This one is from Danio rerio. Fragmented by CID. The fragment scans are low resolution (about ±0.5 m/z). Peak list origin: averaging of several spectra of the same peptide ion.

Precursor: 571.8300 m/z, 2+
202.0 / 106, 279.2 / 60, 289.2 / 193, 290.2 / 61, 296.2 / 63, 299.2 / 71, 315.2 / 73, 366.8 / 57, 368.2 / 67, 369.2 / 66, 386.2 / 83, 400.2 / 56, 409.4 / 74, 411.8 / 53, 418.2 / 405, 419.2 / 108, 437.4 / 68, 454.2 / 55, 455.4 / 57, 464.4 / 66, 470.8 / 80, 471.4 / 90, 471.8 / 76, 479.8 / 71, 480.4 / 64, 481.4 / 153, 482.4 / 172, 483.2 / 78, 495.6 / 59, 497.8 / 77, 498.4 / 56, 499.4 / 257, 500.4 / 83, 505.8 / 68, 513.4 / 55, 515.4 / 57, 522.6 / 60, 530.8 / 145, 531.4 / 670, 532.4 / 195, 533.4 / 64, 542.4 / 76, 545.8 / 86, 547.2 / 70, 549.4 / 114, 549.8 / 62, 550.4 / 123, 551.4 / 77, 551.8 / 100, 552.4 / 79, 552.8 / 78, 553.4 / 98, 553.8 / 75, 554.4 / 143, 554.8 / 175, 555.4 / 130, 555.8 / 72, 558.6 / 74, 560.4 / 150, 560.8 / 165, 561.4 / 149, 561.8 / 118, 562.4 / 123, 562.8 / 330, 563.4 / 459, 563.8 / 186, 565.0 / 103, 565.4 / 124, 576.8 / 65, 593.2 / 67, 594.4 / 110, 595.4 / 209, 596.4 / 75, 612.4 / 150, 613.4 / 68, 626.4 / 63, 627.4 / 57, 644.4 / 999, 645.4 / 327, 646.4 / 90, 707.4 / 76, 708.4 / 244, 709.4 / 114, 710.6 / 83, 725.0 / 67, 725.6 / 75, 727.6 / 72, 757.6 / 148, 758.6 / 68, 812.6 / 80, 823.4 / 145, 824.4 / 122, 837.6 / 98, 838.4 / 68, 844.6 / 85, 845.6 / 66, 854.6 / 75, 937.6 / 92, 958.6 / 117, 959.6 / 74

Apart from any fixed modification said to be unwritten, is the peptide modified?
Negative.

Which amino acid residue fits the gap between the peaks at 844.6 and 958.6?
The residue matching the gap of 114.0 is asparagine (N), residue mass 114.0.

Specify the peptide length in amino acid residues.
10 amino acid residues.

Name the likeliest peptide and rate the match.
* LANSLLLENR 0.99

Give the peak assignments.
289.2  y2
418.2  y3
531.4  y4
644.4  y5
757.6  y6
844.6  y7
958.6  y8
299.2  b3
386.2  b4
499.4  b5
612.4  b6
725.6  b7
854.6  b8
400.2  y3-H2O
513.4  y4-H2O
626.4  y5-H2O
368.2  b4-H2O
481.4  b5-H2O
594.4  b6-H2O
595.4  b6-NH3
707.4  b7-H2O
708.4  b7-NH3
837.6  b8-NH3
562.8  precursor-H2O(2+)
419.2  y3 isotope
500.4  b5 isotope
532.4  y4 isotope
596.4  b6-NH3 isotope
613.4  b6 isotope
645.4  y5 isotope
709.4  b7-NH3 isotope
758.6  y6 isotope
838.4  b8-NH3 isotope
959.6  y8 isotope

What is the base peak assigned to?
m/z 644.4, ion y5, the last 5 residues (LLENR), charge 1+.

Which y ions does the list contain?
y2, y3, y4, y5, y6, y7 and y8.

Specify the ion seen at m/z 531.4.
At m/z 531.4: y4, corresponding to the last 4 residues (LENR), charge 1+.